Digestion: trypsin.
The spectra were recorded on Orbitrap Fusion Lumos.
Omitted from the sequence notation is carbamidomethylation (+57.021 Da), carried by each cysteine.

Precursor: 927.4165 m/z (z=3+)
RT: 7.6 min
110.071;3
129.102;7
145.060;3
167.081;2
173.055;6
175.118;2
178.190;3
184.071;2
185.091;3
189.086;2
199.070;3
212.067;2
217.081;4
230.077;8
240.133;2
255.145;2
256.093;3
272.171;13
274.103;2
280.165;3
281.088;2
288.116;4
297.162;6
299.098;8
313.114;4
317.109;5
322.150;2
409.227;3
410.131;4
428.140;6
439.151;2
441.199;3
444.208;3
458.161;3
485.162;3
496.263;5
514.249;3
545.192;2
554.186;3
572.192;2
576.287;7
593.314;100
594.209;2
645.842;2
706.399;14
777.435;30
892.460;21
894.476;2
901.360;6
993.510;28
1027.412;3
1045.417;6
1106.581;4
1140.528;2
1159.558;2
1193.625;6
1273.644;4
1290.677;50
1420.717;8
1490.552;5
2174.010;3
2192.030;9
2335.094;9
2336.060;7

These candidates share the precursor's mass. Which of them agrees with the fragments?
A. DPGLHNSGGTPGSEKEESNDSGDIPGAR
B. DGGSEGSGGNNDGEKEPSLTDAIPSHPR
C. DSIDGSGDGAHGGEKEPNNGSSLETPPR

B
b and y ions with a match: 2 for A, 18 for B and 2 for C.

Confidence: 99%
Peak annotations:
- immonium H, 110.071
- a2, 145.060
- int(PS-H2O), 167.081
- b2, 173.055
- y1, 175.118
- int(PS), 185.091
- int(SE-CO), 189.086
- int(SE-H2O), 199.070
- b3-H2O, 212.067
- int(SE), 217.081
- b3, 230.077
- y2-NH3, 255.145
- int(GSE-H2O), 256.093
- y2, 272.171
- int(GSE), 274.103
- int(TDA), 288.116
- y5++, 297.162
- b4-H2O, 299.098
- b4, 317.109
- int(PSH), 322.150
- y3, 409.227
- b5-H2O, 428.140
- int(GEKE), 444.208
- b6-H2O, 485.162
- y4, 496.263
- int(PSLTD), 514.249
- b7-H2O, 572.192
- y5-NH3, 576.287
- y5, 593.314
- y12++, 645.842
- y6, 706.399
- y7, 777.435
- y8, 892.460
- y9, 993.510
- y11, 1193.625
- y12-NH3, 1273.644
- y12, 1290.677
- b16, 1490.552
- y21-NH3, 2174.010
- y23, 2335.094